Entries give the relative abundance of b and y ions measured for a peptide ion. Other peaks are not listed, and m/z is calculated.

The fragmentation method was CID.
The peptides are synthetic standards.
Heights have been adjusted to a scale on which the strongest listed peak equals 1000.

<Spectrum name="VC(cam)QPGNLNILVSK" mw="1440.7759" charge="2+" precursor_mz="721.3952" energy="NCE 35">
<moz>234.14 260.11 333.21 388.16 446.30 527.82 559.38 591.85 656.28 671.86 673.42 769.37 786.51 900.55 957.57 996.49 1054.63 1109.58 1182.68 1208.65</moz>
<rel>50 110 40 180 70 20 20 220 20 90 70 20 60 20 40 40 1000 30 190 90</rel>
<ann>"y2" "b2" "y3" "b3" "y4" "y10 2+" "y5" "y11 2+" "b6" "y12 2+" "y6" "b7" "y7" "y8" "y9" "b9" "y10" "b10" "y11" "b11"</ann>
</Spectrum>

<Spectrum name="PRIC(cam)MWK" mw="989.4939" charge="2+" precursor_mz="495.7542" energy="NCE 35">
<moz>147.11 254.16 264.14 312.64 329.66 333.19 367.25 422.70 447.23 464.23 527.28 624.26 658.32 737.35 844.40</moz>
<rel>80 110 30 20 20 200 120 250 70 320 150 60 600 130 1000</rel>
<ann>"y1" "b2" "b4 2+" "y4 2+" "b5 2+" "y2" "b3" "b6 2+" "y6 2+" "y3" "b4" "y4" "b5" "y5" "b6"</ann>
</Spectrum>

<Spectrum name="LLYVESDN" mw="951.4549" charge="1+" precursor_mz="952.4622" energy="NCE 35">
<moz>390.24 464.16 489.31 563.23 618.35 705.38 726.29 820.41 839.38</moz>
<rel>50 70 110 160 340 240 310 1000 40</rel>
<ann>"b3" "y4" "b4" "y5" "b5" "b6" "y6" "b7" "y7"</ann>
</Spectrum>

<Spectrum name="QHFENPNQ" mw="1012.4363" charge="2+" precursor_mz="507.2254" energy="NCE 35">
<moz>147.08 261.12 266.12 328.64 358.17 377.17 413.19 434.19 443.20 472.22 542.24 601.26 656.28 753.33 867.37</moz>
<rel>40 30 60 10 1000 90 60 410 410 330 160 20 910 70 450</rel>
<ann>"y1" "y2" "b2" "b5 2+" "y3" "b6 2+" "b3" "b7 2+" "y7 2+" "y4" "b4" "y5" "b5" "b6" "b7"</ann>
</Spectrum>

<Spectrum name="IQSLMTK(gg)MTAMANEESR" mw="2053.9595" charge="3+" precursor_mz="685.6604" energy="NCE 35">
<moz>242.15 260.62 262.15 329.18 353.16 391.19 418.68 442.27 454.20 458.75 504.72 520.24 524.27 570.24 573.31 574.79 610.31 634.28 675.83 691.31 705.32 711.35 741.84 768.37 807.36 832.89 836.36 863.90 897.42 907.39 916.49 940.93 971.45 1008.44 1047.53 1139.48 1219.62</moz>
<rel>100 20 40 40 20 50 30 50 20 40 40 60 10 40 60 50 100 220 50 50 220 40 160 30 160 120 200 110 80 1000 40 30 70 50 30 20 10</rel>
<ann>"b2" "y4 2+" "y2" "b3" "y6 2+" "y3" "y7 2+" "b4" "y8 2+" "b7 2+" "y9 2+" "y4" "b8 2+" "y10 2+" "b5" "b9 2+" "b10 2+" "y5" "b11 2+" "y11 2+" "y6" "b12 2+" "y12 2+" "b13 2+" "y13 2+" "b14 2+" "y7" "y14 2+" "b15 2+" "y8" "b7" "b16 2+" "y16 2+" "y9" "b8" "y10" "b10"</ann>
</Spectrum>

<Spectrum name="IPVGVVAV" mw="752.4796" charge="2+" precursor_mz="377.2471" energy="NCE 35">
<moz>118.09 211.14 367.23 543.35 636.41 640.40</moz>
<rel>87 783 435 1000 217 478</rel>
<ann>"y1" "b2" "b4" "y6" "b7" "y7"</ann>
</Spectrum>

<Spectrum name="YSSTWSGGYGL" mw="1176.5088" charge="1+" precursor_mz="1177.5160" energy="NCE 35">
<moz>409.21 466.23 553.26 625.26 712.29 739.34 769.32 826.34 840.39 927.42 989.40 1014.45 1046.42</moz>
<rel>23 70 419 93 93 558 70 186 209 419 1000 23 419</rel>
<ann>"y4" "y5" "y6" "b5" "b6" "y7" "b7" "b8" "y8" "y9" "b9" "y10" "b10"</ann>
</Spectrum>

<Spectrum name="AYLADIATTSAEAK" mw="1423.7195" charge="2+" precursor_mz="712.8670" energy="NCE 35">
<moz>218.15 235.11 347.19 348.19 418.23 419.23 505.26 534.26 595.82 606.31 647.34 677.35 707.36 718.38 778.39 819.42 891.48 920.47 1006.51 1007.50 1077.54 1078.54 1190.63 1207.58 1278.62</moz>
<rel>40 80 50 160 140 120 260 150 90 260 430 20 60 40 1000 140 260 90 380 200 350 170 130 80 50</rel>
<ann>"y2" "b2" "y3" "b3" "y4" "b4" "y5" "b5" "y12 2+" "y6" "b6" "y13 2+" "y7" "b7" "y8" "b8" "y9" "b9" "y10" "b10" "y11" "b11" "y12" "b12" "b13"</ann>
</Spectrum>

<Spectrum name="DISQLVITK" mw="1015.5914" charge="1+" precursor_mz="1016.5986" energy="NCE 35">
<moz>316.15 361.24 444.21 460.31 557.29 573.40 656.36 701.46 769.45 788.49 870.49 901.57</moz>
<rel>20 160 140 270 730 160 1000 80 360 240 230 370</rel>
<ann>"b3" "y3" "b4" "y4" "b5" "y5" "b6" "y6" "b7" "y7" "b8" "y8"</ann>
</Spectrum>